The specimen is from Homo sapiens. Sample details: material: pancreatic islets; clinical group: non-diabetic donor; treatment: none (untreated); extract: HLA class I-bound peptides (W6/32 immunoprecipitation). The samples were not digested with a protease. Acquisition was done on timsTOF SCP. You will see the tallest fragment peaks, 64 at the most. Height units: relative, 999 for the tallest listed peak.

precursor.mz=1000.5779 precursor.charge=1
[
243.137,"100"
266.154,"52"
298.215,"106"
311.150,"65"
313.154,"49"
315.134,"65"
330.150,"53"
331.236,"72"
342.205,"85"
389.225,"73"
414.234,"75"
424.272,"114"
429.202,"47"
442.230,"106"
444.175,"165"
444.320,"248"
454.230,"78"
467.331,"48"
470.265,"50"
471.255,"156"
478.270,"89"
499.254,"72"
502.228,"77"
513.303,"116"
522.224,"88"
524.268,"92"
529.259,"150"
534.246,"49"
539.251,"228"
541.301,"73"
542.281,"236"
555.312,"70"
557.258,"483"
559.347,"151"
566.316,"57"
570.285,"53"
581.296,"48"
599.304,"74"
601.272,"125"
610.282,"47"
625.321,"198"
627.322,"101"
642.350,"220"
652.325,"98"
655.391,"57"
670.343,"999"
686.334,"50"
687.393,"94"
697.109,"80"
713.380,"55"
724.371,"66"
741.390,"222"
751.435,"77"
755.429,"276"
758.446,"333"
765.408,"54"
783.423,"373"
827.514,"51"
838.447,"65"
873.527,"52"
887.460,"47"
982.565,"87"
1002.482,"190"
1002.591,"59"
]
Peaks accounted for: b6 670.343, b5 557.258, b7 783.423, y7 758.446, a7 755.429, y4 444.320, b5-H2O 539.251, a6 642.350, internal EAQD 444.175, y5 559.347, a5 529.259, internal LIA 298.215, b4 442.230, b2 243.137, b6-H2O 652.325, precursor-H2O 982.565, internal DLI 342.205, a4 414.234, y3 331.236, internal AQD 315.134, b7-H2O 765.408, internal QDLI 470.265
Peptide call: LEAQDLIAK
Confidence in the match: very high, 99%
Chemical formula: C44H77N11O15; Calculated monoisotopic mass: 999.5601 Da; Mass error: +10.6 ppm; Explained intensity: 56%; Cleavages seen: 5 of 8; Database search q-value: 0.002; Protein match: Extended synaptotagmin-1 (ESYT1, Q9BSJ8); Location: 654-662; Protein's organism: Homo sapiens